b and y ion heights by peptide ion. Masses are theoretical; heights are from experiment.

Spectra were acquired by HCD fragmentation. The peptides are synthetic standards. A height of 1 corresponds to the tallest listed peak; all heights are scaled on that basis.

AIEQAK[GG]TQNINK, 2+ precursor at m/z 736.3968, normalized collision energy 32
```text
  147.113   0.240 "y1"
  185.128   0.620 "b2"
  261.156   0.650 "y2"
  314.171   0.280 "b3"
  374.240   0.190 "y3"
  442.230   0.190 "b4"
  488.283   0.300 "y4"
  513.267   0.200 "b5"
  515.786   0.100 "y8^2+"
  616.341   0.280 "y5"
  644.336   0.140 "y10^2+"
  717.389   1.000 "y6"
  755.405   0.130 "b6"
  959.527   0.740 "y7"
  1030.564   0.940 "y8"
  1158.623   0.300 "y9"
  1287.665   0.370 "y10"
```

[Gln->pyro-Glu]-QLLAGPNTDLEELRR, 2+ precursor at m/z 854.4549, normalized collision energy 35
```text
  175.119   0.901 "y1"
  225.123   0.049 "b2"
  331.220   0.062 "y2"
  338.207   1.000 "b3"
  409.245   0.358 "b4"
  444.304   0.259 "y3"
  465.754   0.062 "y7^2+"
  466.266   0.234 "b5"
  516.278   0.111 "y8^2+"
  573.347   0.234 "y4"
  621.826   0.457 "y10^2+"
  650.336   0.605 "y11^2+"
  685.855   0.395 "y12^2+"
  702.389   0.074 "y5"
  742.397   0.136 "y13^2+"
  778.409   0.062 "b8"
  815.473   0.531 "y6"
  893.436   0.025 "b9"
  930.500   0.062 "y7"
  1031.548   0.037 "y8"
  1145.591   0.025 "y9"
  1242.644   0.074 "y10"
  1264.606   0.025 "b12"
  1299.665   0.099 "y11"
  1370.702   0.037 "y12"
  1533.791   0.099 "b14"
```

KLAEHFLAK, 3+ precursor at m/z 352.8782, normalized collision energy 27
```text
  147.113   0.766 "y1"
  218.150   0.600 "y2"
  239.655   0.083 "y4^2+"
  242.186   0.050 "b2"
  290.166   0.150 "b5^2+"
  308.184   0.383 "y5^2+"
  331.234   0.400 "y3"
  363.700   0.317 "b6^2+"
  372.706   0.150 "y6^2+"
  408.224   0.800 "y7^2+"
  420.242   0.100 "b7^2+"
  442.266   0.133 "b4"
  455.761   0.133 "b8^2+"
  464.766   1.000 "y8^2+"
  478.302   0.583 "y4"
  579.325   0.417 "b5"
  615.361   0.317 "y5"
  726.393   0.150 "b6"
  744.404   0.350 "y6"
  815.441   0.333 "y7"
```

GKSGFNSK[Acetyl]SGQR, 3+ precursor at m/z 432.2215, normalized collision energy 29
```text
  175.119   0.080 "y1"
  186.124   0.090 "b2"
  224.119   0.030 "y4^2+"
  273.156   0.020 "b3"
  303.178   0.030 "y2"
  309.172   0.050 "y5^2+"
  330.177   0.010 "b4"
  352.688   0.020 "y6^2+"
  360.199   0.270 "y3"
  447.231   1.000 "y4"
  477.246   0.050 "b5"
  591.289   0.070 "b6"
  617.337   0.150 "y5"
  678.321   0.140 "b7"
  704.369   0.090 "y6"
  818.411   0.020 "y7"
```

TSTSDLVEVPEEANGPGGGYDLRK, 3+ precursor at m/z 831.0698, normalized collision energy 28
```text
  189.087   0.110 "b2"
  416.298   0.110 "y3"
  481.756   0.060 "y9^2+"
  492.194   0.100 "b5"
  510.267   0.050 "y10^2+"
  531.325   0.020 "y4"
  567.289   0.040 "y11^2+"
  602.807   0.020 "y12^2+"
  605.278   0.060 "b6"
  667.328   0.060 "y13^2+"
  704.346   0.050 "b7"
  751.410   0.030 "y6"
  780.376   1.000 "y15^2+"
  808.431   0.050 "y7"
  829.910   0.300 "y16^2+"
  833.389   0.030 "b8"
  865.453   0.020 "y8"
  894.432   0.340 "y17^2+"
  932.457   0.030 "b9"
  943.966   0.340 "y18^2+"
  962.505   0.190 "y9"
  1000.508   0.130 "y19^2+"
  1019.527   0.150 "y10"
  1058.021   0.080 "y20^2+"
  1101.537   0.100 "y21^2+"
  1133.570   0.120 "y11"
  1152.061   0.070 "y22^2+"
  1204.607   0.110 "y12"
  1333.650   0.040 "y13"
  1462.692   0.030 "y14"
  1559.745   0.350 "y15"
```

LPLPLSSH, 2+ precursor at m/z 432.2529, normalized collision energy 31
```text
  156.077   0.240 "y1"
  211.144   0.640 "b2"
  243.109   0.140 "y2"
  270.642   0.220 "y5^2+"
  324.228   0.040 "b3"
  327.184   0.020 "y6^2+"
  330.141   0.280 "y3"
  375.711   0.070 "y7^2+"
  443.225   0.100 "y4"
  540.278   1.000 "y5"
  653.362   0.140 "y6"
  750.414   0.050 "y7"
```

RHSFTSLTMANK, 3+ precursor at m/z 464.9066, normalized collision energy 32
```text
  147.113   0.370 "y1"
  147.587   0.090 "b2^2+"
  191.103   0.220 "b3^2+"
  232.120   0.020 "y4^2+"
  261.156   0.520 "y2"
  264.638   0.230 "b4^2+"
  282.644   0.030 "y5^2+"
  294.167   0.290 "b2"
  315.161   0.260 "b5^2+"
  332.193   0.590 "y3"
  358.677   0.150 "b6^2+"
  381.199   0.610 "b3"
  463.233   0.500 "y4"
  465.743   0.090 "b8^2+"
  528.268   0.450 "b4"
  531.263   0.030 "b9^2+"
  564.281   1.000 "y5"
  629.315   0.160 "b5"
  677.365   0.270 "y6"
  716.347   0.590 "b6"
  764.397   0.300 "y7"
  829.432   0.140 "b7"
  865.445   0.110 "y8"
  930.479   0.040 "b8"
```

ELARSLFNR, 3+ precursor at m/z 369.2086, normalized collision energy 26
```text
  175.119   0.080 "y1"
  218.619   0.050 "y3^2+"
  289.162   0.210 "y2"
  396.727   0.190 "y6^2+"
  432.246   0.690 "y7^2+"
  436.230   1.000 "y3"
  488.788   0.110 "y8^2+"
  549.314   0.040 "y4"
  636.346   0.060 "y5"
```

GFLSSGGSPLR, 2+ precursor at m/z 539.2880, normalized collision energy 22
```text
  175.119   0.040 "y1"
  205.097   0.420 "b2"
  318.181   0.480 "b3"
  337.185   0.020 "y7^2+"
  380.701   0.030 "y8^2+"
  385.256   0.110 "y3"
  405.213   0.250 "b4"
  437.243   0.430 "y9^2+"
  472.288   0.060 "y4"
  492.245   0.080 "b5"
  510.777   0.020 "y10^2+"
  529.309   0.200 "y5"
  549.267   0.050 "b6"
  586.331   0.520 "y6"
  606.288   0.020 "b7"
  673.363   0.590 "y7"
  693.320   0.030 "b8"
  760.395   1.000 "y8"
  873.479   0.200 "y9"
  903.457   0.020 "b10"
```

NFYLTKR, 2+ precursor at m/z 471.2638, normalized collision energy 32
```text
  175.119   0.190 "y1"
  262.119   0.160 "b2"
  303.214   0.040 "y2"
  340.708   0.110 "y5^2+"
  404.262   0.240 "y3"
  414.242   0.120 "y6^2+"
  425.182   0.110 "b3"
  517.346   0.510 "y4"
  680.409   1.000 "y5"
  827.477   0.100 "y6"
```

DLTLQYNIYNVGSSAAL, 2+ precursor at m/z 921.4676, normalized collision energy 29
```text
  132.102   0.677 "y1"
  203.139   0.750 "y2"
  229.118   0.760 "b2"
  330.166   0.875 "b3"
  443.250   0.354 "b4"
  505.262   0.396 "y6"
  571.309   0.354 "b5"
  604.330   0.344 "y7"
  718.373   0.333 "y8"
  734.372   0.552 "b6"
  848.415   0.406 "b7"
  881.436   0.198 "y9"
  961.499   1.000 "b8"
  1124.562   0.250 "b9"
  1238.605   0.240 "b10"
  1337.674   0.250 "b11"
```

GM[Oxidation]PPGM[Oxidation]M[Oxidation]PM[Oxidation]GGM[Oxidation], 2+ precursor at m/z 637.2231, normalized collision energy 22
```text
  166.053   0.480 "y1"
  205.064   0.590 "b2"
  223.075   0.120 "y2"
  280.096   0.370 "y3"
  399.170   0.110 "b4"
  427.132   0.080 "y4"
  524.184   1.000 "y5"
  603.227   0.380 "b6"
  671.220   0.480 "y6"
  750.262   0.500 "b7"
  847.315   0.090 "b8"
  875.277   0.060 "y8"
  972.329   0.270 "y9"
  994.350   0.230 "b9"
  1051.372   0.130 "b10"
  1069.382   0.940 "y10"
  1108.393   0.140 "b11"
```

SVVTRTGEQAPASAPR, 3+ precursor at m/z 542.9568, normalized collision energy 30
```text
  175.119   0.020 "y1"
  187.108   0.240 "b2"
  272.172   0.020 "y2"
  286.176   0.030 "b3"
  299.669   0.420 "y6^2+"
  335.188   0.030 "y7^2+"
  343.209   0.020 "y3"
  430.241   0.130 "y4"
  479.751   0.040 "b9^2+"
  501.278   0.150 "y5"
  515.270   0.050 "b10^2+"
  542.773   0.400 "y11^2+"
  598.331   0.730 "y6"
  620.823   0.030 "y12^2+"
  669.368   0.080 "y7"
  671.347   0.250 "y13^2+"
  720.881   1.000 "y14^2+"
  797.426   0.020 "y8"
  830.437   0.070 "b8"
  958.495   0.060 "b9"
  1029.532   0.160 "b10"
```